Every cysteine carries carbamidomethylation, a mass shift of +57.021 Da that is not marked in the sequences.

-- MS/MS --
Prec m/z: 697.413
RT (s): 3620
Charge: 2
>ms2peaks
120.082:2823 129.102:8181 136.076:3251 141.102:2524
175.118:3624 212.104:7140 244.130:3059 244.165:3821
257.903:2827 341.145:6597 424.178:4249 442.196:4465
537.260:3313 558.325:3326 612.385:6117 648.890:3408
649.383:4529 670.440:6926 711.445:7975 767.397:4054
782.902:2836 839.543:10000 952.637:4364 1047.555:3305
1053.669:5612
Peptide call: PNETIKVVIAGPR, 99%
Theoretical neutral mass: 1392.8089 Da | Cleavages seen: 8 of 12 | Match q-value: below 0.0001 | From protein: 4-hydroxy-tetrahydrodipicolinate reductase (dapB, A0ABM5LYF8) | Location: 2-14 | Neutral mass: 1392.811 Da
Fragment assignments:
839.543,y8
711.445,y7
212.104,b2
341.145,b3
612.385,y6
1053.669,y10
442.196,b4
952.637,y9
424.178,b4-H2O
175.118,y1
648.890,y12(2+)
537.260,b5-H2O

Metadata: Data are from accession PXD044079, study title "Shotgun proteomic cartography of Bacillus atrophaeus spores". Taxonomy: Bacillus atrophaeus ATCC 9372. Peptides were generated by digestion with trypsin. The mass spectrometer was Q Exactive HF.